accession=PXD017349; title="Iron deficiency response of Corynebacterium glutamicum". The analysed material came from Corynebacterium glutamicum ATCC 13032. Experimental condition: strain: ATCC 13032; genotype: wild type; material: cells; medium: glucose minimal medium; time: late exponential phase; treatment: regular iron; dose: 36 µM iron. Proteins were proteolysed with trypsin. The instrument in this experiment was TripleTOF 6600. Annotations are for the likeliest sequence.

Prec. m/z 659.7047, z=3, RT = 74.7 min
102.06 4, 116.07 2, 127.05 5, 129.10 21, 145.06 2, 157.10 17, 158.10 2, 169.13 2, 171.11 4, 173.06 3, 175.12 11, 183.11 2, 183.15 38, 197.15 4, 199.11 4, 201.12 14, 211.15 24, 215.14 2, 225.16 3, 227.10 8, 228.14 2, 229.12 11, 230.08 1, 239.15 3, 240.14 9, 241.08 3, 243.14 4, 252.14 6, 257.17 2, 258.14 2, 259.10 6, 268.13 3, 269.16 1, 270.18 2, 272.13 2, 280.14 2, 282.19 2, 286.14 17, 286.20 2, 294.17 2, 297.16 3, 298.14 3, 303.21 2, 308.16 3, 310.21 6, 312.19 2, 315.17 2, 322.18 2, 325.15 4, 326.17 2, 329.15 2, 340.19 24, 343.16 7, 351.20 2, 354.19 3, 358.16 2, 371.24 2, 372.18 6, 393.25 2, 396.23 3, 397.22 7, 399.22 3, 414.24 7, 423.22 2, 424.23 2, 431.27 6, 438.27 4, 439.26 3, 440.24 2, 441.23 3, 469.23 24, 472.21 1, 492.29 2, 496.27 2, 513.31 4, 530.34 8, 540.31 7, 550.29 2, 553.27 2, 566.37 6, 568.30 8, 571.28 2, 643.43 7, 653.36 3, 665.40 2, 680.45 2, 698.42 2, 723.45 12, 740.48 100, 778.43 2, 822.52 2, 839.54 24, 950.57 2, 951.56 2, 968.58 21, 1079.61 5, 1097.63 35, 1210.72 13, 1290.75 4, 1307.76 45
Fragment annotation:
- y1+ +R, 175.12
- y2+ +K, 303.21
- y3+ +Q, 431.27
- y4+ +V, 530.34
- y5+ +L, 643.43
- y6+ +P, 740.48
- y7+ +V, 839.54
- y8+ +E, 968.58
- y9+ +E, 1097.63
- y10+ +L, 1210.72
- y11+ +P, 1307.76
- b2+ +GD, 173.06
- b3+ +L, 286.14
- b4+ +G, 343.16
- b6+ +VE, 571.28
- y3-NH3+, 414.24
- y4-NH3+, 513.31
- y4-NH3++, 257.17
- y6-NH3+, 723.45
- y7-NH3+, 822.52
- y8-H2O+, 950.57
- y8-NH3+, 951.56
- y9-H2O+, 1079.61
- y9-H2O++, 540.31
- y11-NH3+, 1290.75
- b3-H2O+, 268.13
- b4-H2O+, 325.15
- b6-H2O+, 553.27
- a2+, 145.06
- a3+, 258.14
- a4+, 315.17
- int GV-CO, 129.10
- int GV, 157.10
- int LG, 171.11
- int PL-CO, 183.15
- int DL-CO, 201.12
- int PL, 211.15
- int DL, 229.12
- int LGV, 270.18
- int VPL, 310.21
- int EVP, 326.17
- int PLE, 340.19
- int EEV, 358.16
- int LEE, 372.18
- int LGVE, 399.22
- int PLVQ, 438.27
- int EVPL, 439.26
- int PLEE, 469.23
- int PLEEV, 568.30
Best match: GDLGVEVPLEEVPLVQKR, probability 0.99
Mods: none | Formula: C88H149N23O28 | Calculated mass: 1976.0942 Da | Precursor error: -1.0 ppm | Intensity explained: 80% | Order taken from the database: G1-D2, V5-E6